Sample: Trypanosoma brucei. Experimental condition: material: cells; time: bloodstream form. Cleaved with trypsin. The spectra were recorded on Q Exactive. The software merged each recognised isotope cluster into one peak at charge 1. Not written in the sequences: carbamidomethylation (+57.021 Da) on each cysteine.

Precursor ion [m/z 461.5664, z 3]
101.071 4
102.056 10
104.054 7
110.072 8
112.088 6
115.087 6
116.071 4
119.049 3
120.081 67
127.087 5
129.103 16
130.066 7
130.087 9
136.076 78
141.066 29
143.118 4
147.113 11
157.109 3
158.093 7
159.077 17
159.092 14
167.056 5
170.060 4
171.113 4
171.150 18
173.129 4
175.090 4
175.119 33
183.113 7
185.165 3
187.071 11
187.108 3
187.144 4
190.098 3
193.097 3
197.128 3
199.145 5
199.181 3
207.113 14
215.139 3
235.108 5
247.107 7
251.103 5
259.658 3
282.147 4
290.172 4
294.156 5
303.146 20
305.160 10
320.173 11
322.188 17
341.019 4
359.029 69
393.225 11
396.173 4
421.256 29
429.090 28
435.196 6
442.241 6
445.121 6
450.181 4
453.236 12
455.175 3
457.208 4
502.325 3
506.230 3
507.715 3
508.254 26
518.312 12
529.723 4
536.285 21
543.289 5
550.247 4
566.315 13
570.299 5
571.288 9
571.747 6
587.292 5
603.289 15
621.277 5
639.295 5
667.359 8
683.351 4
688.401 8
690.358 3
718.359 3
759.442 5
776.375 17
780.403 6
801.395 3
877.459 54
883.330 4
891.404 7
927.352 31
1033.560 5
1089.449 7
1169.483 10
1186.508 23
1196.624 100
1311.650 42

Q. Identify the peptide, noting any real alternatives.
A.
* ADYRPPFDVFR (99%)

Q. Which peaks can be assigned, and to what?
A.
1196.62,y9
136.08,imm(Y)
120.08,imm(F)
877.46,y7
1311.65,y10
175.12,y1
421.26,y3
536.29,y4
159.08,a2
322.19,y2
603.29,b5
187.07,b2
320.17,YR internal
305.16,y2-NH3
158.09,y1-NH3
112.09,imm(R-NH3)
435.20,DYR internal
780.40,y6
1033.56,y8
457.21,PPFD internal
683.35,y5
157.11,y1-H2O

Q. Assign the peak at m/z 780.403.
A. The identity of the m/z 780.403 peak is y6: the last 6 residues (PFDVFR), charge 1+.

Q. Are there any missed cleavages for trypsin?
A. The peptide contains none.

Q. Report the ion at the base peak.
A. At m/z 1196.624 the ion is y9, which denotes the last 9 residues (YRPPFDVFR), charge 1+.

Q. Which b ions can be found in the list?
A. b2 and b5.